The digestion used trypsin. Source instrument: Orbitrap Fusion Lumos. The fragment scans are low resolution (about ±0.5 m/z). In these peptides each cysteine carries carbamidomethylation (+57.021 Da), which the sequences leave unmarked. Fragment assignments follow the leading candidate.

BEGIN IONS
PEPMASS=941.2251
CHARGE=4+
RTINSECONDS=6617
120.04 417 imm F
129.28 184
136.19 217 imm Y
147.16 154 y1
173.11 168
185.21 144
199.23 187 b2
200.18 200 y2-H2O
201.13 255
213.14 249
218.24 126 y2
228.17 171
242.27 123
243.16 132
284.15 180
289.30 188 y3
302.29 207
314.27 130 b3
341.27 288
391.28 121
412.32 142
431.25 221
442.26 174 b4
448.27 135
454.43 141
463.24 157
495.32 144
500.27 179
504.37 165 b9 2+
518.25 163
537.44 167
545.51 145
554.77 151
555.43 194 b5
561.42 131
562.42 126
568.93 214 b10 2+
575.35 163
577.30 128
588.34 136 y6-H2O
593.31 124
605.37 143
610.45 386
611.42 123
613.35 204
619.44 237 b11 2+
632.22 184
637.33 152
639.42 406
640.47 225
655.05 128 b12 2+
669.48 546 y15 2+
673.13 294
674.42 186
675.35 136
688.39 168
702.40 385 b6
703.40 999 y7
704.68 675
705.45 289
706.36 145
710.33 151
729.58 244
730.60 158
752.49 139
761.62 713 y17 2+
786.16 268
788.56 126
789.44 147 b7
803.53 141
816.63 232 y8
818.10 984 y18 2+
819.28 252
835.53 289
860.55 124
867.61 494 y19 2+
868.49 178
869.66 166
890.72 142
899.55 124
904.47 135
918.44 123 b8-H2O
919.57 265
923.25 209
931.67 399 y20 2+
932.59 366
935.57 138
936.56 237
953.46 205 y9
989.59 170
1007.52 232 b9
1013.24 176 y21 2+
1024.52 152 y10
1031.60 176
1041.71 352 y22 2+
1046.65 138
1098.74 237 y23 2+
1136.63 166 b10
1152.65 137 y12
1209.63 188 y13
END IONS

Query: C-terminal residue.
Lysine, i.e. K.

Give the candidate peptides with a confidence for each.
TPDKLFSFAETAEENGYQVIIAGAGGAAHLPGM[+15.9949]IAAK (secure, 99%)

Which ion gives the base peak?
The annotation at m/z 703.40 is y7, which stands for the last 7 residues (PGMIAAK), charge 1+.

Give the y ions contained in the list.
y1, y2, y3, y7, y8, y9, y10, y12, y13, y15, y17, y18, y19, y20, y21, y22 and y23.

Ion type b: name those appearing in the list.
b2, b3, b4, b5, b6, b7, b9, b10, b11 and b12.